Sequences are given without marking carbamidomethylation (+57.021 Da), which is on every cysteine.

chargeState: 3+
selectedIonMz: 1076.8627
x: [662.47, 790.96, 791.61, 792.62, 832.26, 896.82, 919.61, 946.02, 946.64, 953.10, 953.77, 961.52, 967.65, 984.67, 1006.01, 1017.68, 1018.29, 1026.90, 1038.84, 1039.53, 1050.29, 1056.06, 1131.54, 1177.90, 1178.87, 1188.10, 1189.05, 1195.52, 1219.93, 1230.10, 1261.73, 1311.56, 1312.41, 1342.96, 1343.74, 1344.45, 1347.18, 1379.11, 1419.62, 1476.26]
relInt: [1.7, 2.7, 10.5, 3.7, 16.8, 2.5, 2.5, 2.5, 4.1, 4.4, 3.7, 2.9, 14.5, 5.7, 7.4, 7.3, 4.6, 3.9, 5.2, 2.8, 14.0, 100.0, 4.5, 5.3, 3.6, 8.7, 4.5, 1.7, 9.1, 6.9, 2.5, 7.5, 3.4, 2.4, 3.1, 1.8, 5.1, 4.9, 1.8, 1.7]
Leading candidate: DVDE[Methyl]AYM[Oxidation]NKVELESRLEGLTDEINFLR (50%) or D[Methyl]VDEAYM[Oxidation]NKVELESRLEGLTDEINFLR (20%) or DVD[Methyl]EAYM[Oxidation]NKVELESRLEGLTDEINFLR (20%)
The doubt is over which residue is modified.
From protein: Keratin, type II cytoskeletal 8 (KRT8, P05787) | Position in protein: 199-225 | Organism: Homo sapiens | Observed mass: 3227.566 Da
Peak annotations (best match):
m/z 662.47: y5
m/z 791.61: y6
m/z 832.26: y14++
m/z 1188.10: y20++
m/z 1261.73: y21++
m/z 967.65: y24+++
m/z 1195.52: b10
m/z 1219.93: b21++
m/z 792.62: y6 M+1

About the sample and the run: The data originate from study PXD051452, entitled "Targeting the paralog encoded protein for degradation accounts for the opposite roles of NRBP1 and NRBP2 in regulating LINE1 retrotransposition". Sample source (organism): Homo sapiens. Proteins were subjected to digestion with trypsin. Fragment tolerance: 0.5 m/z.